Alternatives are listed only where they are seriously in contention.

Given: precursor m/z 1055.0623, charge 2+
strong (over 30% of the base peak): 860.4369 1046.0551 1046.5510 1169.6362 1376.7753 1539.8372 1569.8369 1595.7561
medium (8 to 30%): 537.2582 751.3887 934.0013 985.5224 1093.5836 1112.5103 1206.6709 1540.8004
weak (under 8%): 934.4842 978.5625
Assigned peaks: {"y5": 537.2582, "y7": 751.3887, "y9": 978.5625, "y10": 1093.5836, "y11": 1206.6709, "y13": 1376.7753, "y14": 1539.8372, "y17 2+": 934.0013, "precursor-H2O 2+": 1046.0551, "precursor-NH3 2+": 1046.5510}
Best candidate: ELAQQYGLLDKVTITSSSR - fairly high
Mods: none | Theoretical neutral mass: 2108.1113 Da | Intensity explained: 55% | From protein: Glycerophosphoryl diester phosphodiesterase (ugpQ, Q88KY7) | Protein positions: 125-143 | Taxon: Pseudomonas putida

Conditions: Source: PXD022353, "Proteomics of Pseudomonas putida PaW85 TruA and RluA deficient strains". Sampled organism(s): Pseudomonas putida KT2440. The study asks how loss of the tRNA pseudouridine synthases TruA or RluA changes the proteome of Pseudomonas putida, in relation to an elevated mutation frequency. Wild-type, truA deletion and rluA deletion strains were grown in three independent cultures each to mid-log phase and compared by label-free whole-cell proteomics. The sample: strain: PaW85 (KT2440 isogenic); material: whole cells; genotype: rluA deletion; medium: M9 glucose + casamino acids; time: mid-log phase. The sample was digested using trypsin. Data were collected on LTQ Orbitrap XL.